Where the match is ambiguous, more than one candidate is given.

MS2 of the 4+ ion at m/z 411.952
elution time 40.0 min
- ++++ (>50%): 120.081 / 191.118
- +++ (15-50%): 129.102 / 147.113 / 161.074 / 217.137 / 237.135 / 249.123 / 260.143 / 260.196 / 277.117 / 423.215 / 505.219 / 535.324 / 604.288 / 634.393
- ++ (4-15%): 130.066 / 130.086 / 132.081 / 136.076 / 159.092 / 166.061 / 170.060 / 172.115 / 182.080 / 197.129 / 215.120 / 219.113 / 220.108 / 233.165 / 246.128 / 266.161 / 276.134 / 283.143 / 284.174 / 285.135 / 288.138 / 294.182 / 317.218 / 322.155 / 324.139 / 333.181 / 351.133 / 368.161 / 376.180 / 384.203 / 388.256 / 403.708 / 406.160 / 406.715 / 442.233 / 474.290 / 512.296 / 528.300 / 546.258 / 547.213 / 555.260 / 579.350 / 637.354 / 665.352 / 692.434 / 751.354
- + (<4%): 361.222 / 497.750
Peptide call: FEEINEAFHLMHK
ID confidence: almost certain, 99%
Modified residues: none
Chemical formula: C75H109N19O21S
Monoisotopic mass: 1643.7766 Da
Explained intensity: 30%
Cleavages seen: 8 of 12
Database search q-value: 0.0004
Protein: S-(hydroxymethyl)glutathione dehydrogenase (PSYICH_LOCUS11903, A0A9P0CZV4)
Position in protein: 354-366
Organism: Psylliodes chrysocephalus
Fragment assignments: Imm-F 120.081, y1-H2O 129.102, y1-NH3 130.086, y1 147.113, a2 249.123, y2-H2O 266.161, b2 277.117, y2 284.174, y5(2+) 333.181, b3 406.160, y6(2+) 406.715, y7(2+) 442.233, y8-H2O(2+) 497.750, y4 528.300, y9-NH3(2+) 555.260, y5 665.352

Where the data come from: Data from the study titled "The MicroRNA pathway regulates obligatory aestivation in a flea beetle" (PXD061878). Organism(s): Psylliodes chrysocephalus. The sample: material: whole body, adult females (pool of 4). Peptides were produced with trypsin as the protease. Instrument and fragmentation method: Q Exactive, HCD.